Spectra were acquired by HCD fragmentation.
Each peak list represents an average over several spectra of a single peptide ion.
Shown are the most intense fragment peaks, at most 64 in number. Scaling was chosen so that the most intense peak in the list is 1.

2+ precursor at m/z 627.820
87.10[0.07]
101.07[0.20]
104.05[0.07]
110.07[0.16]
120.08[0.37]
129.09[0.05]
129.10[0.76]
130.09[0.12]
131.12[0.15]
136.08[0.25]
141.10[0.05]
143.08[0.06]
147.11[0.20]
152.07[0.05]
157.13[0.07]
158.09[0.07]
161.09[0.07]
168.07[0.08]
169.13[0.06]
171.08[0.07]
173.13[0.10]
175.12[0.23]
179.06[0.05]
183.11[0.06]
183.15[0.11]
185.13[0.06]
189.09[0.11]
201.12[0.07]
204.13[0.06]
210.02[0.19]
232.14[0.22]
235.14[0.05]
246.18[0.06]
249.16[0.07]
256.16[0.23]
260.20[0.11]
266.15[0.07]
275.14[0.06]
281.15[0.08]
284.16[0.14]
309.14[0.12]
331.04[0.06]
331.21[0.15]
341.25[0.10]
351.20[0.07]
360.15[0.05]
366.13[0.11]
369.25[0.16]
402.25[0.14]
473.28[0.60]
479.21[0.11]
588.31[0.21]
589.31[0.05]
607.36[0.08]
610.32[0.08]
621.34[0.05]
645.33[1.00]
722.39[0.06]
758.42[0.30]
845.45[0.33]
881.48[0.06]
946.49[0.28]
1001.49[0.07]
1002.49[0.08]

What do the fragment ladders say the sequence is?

Since the precursor at m/z 627.820 has charge 2+, its neutral mass is 1253.625 Da.

y ladder, read from the C-terminal end, beginning with water plus a proton (19.018):
y1 175.12: +156.10 = R
y2 232.14: +57.02 = G
y3 331.21: +99.07 = V
y4 402.25: +71.04 = A
y5 473.28: +71.03 = A
y6 588.31: +115.03 = D
y7 645.33: +57.02 = G
y8 758.42: +113.09 = L/I
y9 845.45: +87.03 = S
y10 946.49: +101.04 = T
Final y -> MH+: 308.14 = an unassigned stretch

What the steps support is [308.14]TSLGDAAVGR; they leave the rest open. L is written for L/I.

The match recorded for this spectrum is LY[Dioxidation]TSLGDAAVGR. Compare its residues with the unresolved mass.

LY[Dioxidation] accounts for the 308.14 gap (calc. 308.137).
Its calculated mass is 1253.625 Da, and the precursor gives 1253.625.

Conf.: 0.99
Explained peaks: imm. Y 136.08, int. AA 143.08, y1-NH3 158.09, int. TS-CO 161.09, int. TS-H2O 171.08, int. SL-CO 173.13, y1 175.12, int. SL-H2O 183.11, int. TS 189.09, int. SL 201.12, y2 232.14, a2 281.15, b2 309.14, y3 331.21, y4 402.25, y5 473.28, b4-H2O 479.21, y6 588.31, y6 isotope 589.31, y7 645.33, y8 758.42, y9 845.45, y10 946.49